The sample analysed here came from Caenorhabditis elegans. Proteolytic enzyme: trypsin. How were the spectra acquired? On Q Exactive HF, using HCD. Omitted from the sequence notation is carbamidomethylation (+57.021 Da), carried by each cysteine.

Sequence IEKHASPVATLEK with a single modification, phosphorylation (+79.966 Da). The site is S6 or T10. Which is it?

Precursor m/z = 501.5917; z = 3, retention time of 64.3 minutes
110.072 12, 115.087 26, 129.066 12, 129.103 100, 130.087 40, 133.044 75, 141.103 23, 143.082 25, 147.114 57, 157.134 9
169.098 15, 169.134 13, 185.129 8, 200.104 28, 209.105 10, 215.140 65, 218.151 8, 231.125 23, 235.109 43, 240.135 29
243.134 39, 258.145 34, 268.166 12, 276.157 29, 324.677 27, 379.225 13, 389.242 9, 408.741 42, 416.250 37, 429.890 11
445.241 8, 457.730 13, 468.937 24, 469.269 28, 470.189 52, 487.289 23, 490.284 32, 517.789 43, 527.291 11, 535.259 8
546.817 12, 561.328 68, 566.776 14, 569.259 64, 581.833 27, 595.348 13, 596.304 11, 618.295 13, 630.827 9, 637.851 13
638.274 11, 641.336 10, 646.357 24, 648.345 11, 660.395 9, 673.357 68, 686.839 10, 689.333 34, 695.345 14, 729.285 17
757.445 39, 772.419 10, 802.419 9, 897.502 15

Checked against y(7)++ at 379.225, y(5)+ at 561.328 and y(7)+ at 757.445: S6 fits, no fit for T10. Site = S6; peptide = IEKHAS[Phospho]PVATLEK.

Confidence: 99%
Annotation:
y(1)+ 147.11
y(2)+ 276.16
y(3)+ 389.24
y(4)+ 490.28
y(5)+ 561.33
y(6)+ 660.40
y(7)+ 757.45
y(7)++ 379.23
y(10)++ 566.78
y(11)++ 630.83
y(12)++ 695.35
b(2)+ 243.13
y(1)-H2O+ 129.10
y(1)-NH3+ 130.09
y(2)-H2O+ 258.15
y(9)-H3PO4+ 897.50
y(10)-H3PO4++ 517.79
y(11)-H3PO4++ 581.83
y(12)-H3PO4++ 646.36
y(12)-NH3++ 686.84
b(6)-H3PO4+ 648.35
b(6)-H3PO4++ 324.68
a(2)+ 215.14
prec-H3PO4+++ 468.94
int. HA 209.11
int. PVA 268.17
imm H 110.07
prec-H3PO4+++ 13C 469.27